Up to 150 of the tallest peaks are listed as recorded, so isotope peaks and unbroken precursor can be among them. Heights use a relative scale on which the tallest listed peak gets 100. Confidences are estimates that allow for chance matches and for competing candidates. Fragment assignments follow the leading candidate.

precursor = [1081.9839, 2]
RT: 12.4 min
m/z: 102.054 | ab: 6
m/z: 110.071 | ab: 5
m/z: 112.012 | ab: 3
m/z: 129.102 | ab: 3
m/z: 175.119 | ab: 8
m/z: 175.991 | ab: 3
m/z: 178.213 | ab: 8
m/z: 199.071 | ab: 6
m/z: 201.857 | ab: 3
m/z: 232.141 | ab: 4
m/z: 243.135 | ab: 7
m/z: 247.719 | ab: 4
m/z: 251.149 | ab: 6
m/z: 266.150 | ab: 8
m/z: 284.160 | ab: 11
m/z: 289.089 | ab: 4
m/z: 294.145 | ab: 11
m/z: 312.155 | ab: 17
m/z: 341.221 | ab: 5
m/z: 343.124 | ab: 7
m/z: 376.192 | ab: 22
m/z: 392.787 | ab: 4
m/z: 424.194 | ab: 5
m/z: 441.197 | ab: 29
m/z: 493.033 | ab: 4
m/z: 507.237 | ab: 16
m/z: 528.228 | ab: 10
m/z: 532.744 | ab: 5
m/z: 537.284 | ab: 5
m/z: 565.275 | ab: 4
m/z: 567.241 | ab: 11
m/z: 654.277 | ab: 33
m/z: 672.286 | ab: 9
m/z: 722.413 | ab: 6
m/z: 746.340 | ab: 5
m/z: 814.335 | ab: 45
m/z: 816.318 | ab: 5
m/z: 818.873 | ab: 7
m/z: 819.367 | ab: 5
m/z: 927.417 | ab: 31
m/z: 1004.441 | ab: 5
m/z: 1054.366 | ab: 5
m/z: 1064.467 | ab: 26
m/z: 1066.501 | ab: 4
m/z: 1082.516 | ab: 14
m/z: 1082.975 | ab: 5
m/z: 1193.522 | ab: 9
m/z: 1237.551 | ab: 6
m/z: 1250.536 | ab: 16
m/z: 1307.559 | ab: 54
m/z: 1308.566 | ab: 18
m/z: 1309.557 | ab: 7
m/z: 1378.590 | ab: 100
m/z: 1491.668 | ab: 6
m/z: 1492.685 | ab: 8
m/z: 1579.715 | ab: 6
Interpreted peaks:
102.054: imm. E
110.071: imm. H
175.119: y1
199.071: b2
232.141: y2
243.135: int(IE)
251.149: int(HL)
284.160: a3
294.145: b3-H2O
312.155: b3
376.192: y4
441.197: b4
507.237: y5
528.228: b5
567.241: b6-H2O
654.277: y12++
672.286: b7
746.340: y14++
814.335: y7
927.417: y8
1064.467: y9
1193.522: y10
1250.536: y11
1307.559: y12
1308.566: y12 isotope
1378.590: y13
1491.668: y14
Best candidate: (pyro)-QSIESGSIAGGEHLC(cam)FMGSGR (prob. 0.99)
Mods: cyclisation to pyroglutamate on the N-terminus and carbamidomethylation on C15; Elemental formula: C89H139N27O32S2; Monoisotopic mass: 2161.9521 Da; Precursor error: +0.5 ppm; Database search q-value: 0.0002; Order taken from the database: Q1-S2, G6-S7, C15-F16, G18-S19

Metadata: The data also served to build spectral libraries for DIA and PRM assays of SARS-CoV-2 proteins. The protease here was trypsin. Acquisition was done on Orbitrap Fusion Lumos.